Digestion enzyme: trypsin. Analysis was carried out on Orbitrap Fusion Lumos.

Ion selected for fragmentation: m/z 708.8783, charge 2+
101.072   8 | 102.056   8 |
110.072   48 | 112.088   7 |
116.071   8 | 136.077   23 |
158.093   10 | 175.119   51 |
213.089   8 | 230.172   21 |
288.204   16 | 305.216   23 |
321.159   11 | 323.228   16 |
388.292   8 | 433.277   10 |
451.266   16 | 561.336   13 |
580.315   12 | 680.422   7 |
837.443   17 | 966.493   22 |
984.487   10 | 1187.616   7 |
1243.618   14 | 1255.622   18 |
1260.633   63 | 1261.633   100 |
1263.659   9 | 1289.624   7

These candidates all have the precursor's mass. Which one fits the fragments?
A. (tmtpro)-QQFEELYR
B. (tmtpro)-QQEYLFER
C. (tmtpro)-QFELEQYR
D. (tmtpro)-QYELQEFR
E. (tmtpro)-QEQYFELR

A = (tmtpro)-QQFEELYR.

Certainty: 0.99
Fragment annotation:
  175.119 y1
  451.266 y3
  580.315 y4
  984.487 y7
  433.277 b1
  561.336 b2
  837.443 b4
  966.493 b5
  158.093 y1-NH3
  321.159 y2-NH3
  101.072 Q immonium
  102.056 E immonium
  112.088 R-NH3 immonium
  136.077 Y immonium
  305.216 tag ion